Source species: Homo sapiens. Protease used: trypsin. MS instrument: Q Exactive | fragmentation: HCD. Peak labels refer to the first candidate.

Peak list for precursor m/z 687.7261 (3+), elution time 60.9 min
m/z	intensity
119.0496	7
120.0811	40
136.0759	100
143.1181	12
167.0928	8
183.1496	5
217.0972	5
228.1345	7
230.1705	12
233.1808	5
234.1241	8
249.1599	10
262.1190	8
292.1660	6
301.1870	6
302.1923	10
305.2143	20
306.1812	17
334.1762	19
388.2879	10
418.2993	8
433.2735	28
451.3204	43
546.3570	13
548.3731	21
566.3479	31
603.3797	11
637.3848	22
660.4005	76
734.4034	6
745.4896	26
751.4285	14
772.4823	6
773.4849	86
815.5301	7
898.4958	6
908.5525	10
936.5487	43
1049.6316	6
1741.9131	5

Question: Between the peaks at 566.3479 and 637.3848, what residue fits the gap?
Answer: A residue mass of 71.0371, that of alanine (A), matches the observed gap of 71.0369.

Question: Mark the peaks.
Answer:
451.3204,y1 +K[+304.2071]
566.3479,y2 +D
637.3848,y3 +A
751.4285,y4 +N
898.4958,y5 +F
433.2735,b1 +[+304.2071]-Q
546.3570,b2 +L
603.3797,b3 +G
660.4005,b4 +G
773.4849,b5 +L
936.5487,b6 +Y
1049.6316,b7 +I
734.4034,y4-NH3
745.4896,a5
908.5525,a6
228.1345,internal-IN
234.1241,internal-NF-CO
262.1190,internal-NF
334.1762,internal-GLY
120.0811,immonium F
136.0759,immonium Y
305.2143,tag ion

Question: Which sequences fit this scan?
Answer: [+304.2071]-QLGGLYINFNADK[+304.2071]
ID confidence: 0.99

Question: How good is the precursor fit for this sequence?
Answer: Theoretical m/z = 687.7257, thus error = +0.6 ppm.